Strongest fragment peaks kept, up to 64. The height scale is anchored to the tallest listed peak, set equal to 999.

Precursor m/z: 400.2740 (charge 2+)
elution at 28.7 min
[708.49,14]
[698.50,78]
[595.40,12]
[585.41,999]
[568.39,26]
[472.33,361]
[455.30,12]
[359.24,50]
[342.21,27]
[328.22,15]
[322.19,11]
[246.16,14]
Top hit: TLLLLAR
Estimated probability: 0.99
Modified residues: none; Bond coverage: 5 of 6; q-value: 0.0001; Measured neutral mass: 798.533 Da
Fragment assignments: 246.16 -> y2; 328.22 -> b3; 342.21 -> y3-17; 359.24 -> y3; 455.30 -> y4-17; 472.33 -> y4; 568.39 -> y5-17; 585.41 -> y5; 698.50 -> y6

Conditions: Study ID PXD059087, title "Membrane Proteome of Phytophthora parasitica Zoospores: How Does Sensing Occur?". The material is from Phytophthora nicotianae. Experimental condition: material: zoospore flagella membrane fraction; time: zoospore stage; medium: V8 liquid medium, then 2% water agar for 7 days, zoospores released in water; extract: membrane-enriched (Mem-PER), SDS-PAGE gel band in-gel tryptic digest. Cleaved with trypsin. Instrument | timsTOF Pro.